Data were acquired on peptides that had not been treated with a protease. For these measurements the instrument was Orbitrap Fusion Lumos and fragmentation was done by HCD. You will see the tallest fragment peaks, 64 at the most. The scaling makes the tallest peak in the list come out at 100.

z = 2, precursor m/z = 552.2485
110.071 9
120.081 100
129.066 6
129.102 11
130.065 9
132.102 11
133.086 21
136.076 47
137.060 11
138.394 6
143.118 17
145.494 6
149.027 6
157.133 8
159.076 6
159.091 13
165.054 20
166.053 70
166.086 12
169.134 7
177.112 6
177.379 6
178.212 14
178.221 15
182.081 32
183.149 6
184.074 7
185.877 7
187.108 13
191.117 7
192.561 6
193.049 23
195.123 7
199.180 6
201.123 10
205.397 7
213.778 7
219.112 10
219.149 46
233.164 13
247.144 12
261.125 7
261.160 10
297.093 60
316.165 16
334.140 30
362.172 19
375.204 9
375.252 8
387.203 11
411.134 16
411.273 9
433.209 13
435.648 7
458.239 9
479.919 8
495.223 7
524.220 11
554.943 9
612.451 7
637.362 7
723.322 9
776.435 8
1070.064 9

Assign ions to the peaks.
{"y1": 166.05, "y2": 297.09, "y3": 411.13, "y4": 524.22, "b2": 247.14, "b3": 362.17, "b4": 433.21, "a2": 219.15, "int(FDA)": 334.14, "int(FLN)": 375.20, "Imm-F": 120.08}

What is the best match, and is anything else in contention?
  VFDAFLNMM[Oxidation], 99%

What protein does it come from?
Phosphatidylinositol 4-kinase alpha (PI4KA, P42356), residues 943 to 951.